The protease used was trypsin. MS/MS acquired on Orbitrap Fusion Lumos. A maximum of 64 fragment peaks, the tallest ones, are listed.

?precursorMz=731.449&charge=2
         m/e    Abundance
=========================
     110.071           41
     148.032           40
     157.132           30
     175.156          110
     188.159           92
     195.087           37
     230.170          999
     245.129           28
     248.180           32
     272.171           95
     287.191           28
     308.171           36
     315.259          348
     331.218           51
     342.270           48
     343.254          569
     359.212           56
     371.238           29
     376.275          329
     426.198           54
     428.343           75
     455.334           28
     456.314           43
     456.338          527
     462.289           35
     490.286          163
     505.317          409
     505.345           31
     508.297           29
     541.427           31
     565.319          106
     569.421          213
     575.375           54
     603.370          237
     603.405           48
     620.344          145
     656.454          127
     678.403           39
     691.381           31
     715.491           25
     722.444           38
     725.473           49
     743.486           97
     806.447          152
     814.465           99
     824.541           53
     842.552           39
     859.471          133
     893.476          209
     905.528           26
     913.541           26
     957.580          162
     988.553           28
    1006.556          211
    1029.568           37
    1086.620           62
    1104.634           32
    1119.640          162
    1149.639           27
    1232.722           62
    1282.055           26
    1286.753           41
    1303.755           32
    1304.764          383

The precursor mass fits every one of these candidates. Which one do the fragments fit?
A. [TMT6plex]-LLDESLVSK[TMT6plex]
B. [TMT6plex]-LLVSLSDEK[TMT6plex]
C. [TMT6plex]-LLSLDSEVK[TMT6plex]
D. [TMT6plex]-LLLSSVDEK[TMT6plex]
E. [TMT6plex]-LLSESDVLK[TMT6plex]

D, that is, [TMT6plex]-LLLSSVDEK[TMT6plex].

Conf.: 99%
Fragment annotation: 230.170 whole tag, 343.254 b1, 456.338 b2, 505.317 y2, 315.259 a1, 376.275 y1, 569.421 b3, 1006.556 y7, 893.476 y6, 1119.640 y8, 957.580 b7, 806.447 y5, 620.344 y3, 656.454 b4, 743.486 b5, 428.343 a2, 1086.620 b8, 824.541 b6-18, 725.473 b5-18, 842.552 b6, 722.444 precursor-18^2, 541.427 a3, 988.553 y7-18, 715.491 a5